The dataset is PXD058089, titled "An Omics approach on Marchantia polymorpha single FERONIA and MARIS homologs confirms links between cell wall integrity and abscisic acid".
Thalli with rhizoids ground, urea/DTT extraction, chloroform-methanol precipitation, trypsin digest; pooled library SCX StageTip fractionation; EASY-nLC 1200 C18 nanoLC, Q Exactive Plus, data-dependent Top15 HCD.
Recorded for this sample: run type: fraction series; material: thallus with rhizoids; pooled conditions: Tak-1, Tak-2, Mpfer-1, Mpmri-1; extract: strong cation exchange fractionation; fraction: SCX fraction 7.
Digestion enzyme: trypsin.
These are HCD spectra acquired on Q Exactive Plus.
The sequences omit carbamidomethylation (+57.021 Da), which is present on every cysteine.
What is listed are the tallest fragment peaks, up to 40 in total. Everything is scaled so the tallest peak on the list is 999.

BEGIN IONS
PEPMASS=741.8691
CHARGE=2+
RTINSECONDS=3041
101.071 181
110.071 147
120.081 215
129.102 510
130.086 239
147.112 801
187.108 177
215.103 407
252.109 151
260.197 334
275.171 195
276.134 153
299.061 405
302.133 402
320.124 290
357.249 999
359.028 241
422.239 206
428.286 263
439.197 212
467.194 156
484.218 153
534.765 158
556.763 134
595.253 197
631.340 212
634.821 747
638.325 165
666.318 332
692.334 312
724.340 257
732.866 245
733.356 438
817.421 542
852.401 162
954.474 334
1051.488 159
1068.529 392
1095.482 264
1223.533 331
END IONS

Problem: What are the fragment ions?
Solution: y1 +K 147.112, y2 +I 260.197, y5 +NEQ 631.340, y6 +W 817.421, y7 +H 954.474, y8 +N 1068.529, y8^2 534.765, y10^2 +SI 634.821, y11^2 +D 692.334, b2 +VD 215.103, b3 +S 302.133, b6 +INH 666.318, b7 +W 852.401, b9 +NE 1095.482, b10 +Q 1223.533, y1-18 129.102, y1-17 130.086, y8-17 1051.488, a2 187.108, a6 638.325, parent-18^2 732.866, parent-17^2 733.356, int(NH) 252.109, imm(Q) 101.071, imm(H) 110.071

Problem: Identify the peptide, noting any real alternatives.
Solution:
1. VDSINHWNEQIK: very high, 99%

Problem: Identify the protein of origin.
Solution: Uncharacterized protein (AXG93_537s1040, A0A176WE81), residues 283 to 294.

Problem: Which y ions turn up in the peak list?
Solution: y1, y2, y5, y6, y7, y8, y10 and y11.

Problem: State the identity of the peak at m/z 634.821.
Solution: Peak at m/z 634.821, assigned y10^2: the last 10 residues (SINHWNEQIK), charge 2+.